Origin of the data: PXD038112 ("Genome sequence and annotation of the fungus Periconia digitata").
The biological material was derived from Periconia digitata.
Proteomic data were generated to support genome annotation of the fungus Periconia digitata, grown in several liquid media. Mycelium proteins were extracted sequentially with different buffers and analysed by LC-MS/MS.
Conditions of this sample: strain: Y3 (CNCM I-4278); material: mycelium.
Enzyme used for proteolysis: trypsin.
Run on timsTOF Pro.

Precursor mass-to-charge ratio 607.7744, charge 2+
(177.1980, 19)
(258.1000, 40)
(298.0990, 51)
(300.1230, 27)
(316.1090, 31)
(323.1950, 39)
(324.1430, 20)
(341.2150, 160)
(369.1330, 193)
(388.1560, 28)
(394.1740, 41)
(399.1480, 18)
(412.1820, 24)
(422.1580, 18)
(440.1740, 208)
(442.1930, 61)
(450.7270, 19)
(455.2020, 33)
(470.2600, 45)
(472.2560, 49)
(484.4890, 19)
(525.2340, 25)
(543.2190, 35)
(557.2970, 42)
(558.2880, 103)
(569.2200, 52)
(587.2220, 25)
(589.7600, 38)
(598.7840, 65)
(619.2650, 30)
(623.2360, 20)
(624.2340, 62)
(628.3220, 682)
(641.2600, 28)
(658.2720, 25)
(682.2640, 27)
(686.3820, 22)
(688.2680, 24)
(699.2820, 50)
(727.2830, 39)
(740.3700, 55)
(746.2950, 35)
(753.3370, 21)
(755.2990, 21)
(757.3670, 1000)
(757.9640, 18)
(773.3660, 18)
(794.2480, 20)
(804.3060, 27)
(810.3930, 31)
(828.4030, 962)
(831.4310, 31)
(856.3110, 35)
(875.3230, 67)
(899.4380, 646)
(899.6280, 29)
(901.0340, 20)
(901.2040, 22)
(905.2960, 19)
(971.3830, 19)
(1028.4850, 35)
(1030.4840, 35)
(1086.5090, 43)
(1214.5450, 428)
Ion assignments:
ion	m/z
y3	341.2150
y4	470.2600
y5	557.2970
y6	628.3220
y7	757.3670
y8	828.4030
y9	899.4380
y10	1028.4850
b3	316.1090
b6	587.2220
b7	658.2720
b10	971.3830
y8-18	810.3930
b3-18	298.0990
b4-18	369.1330
b5-18	440.1740
b6-18	569.2200
b8-18	727.2830
b9-18	856.3110
prec-18^2	598.7840
prec	1214.5450
Potential peptides:
  EGEAAEASEPPK - 99%
Mods: none
Molecular formula: C50H79N13O22
Calculated monoisotopic mass: 1213.5463 Da
Precursor mass error: -9.9 ppm
Share of listed intensity explained: 77%
Bond coverage: 9 of 11
Taxon: Periconia digitata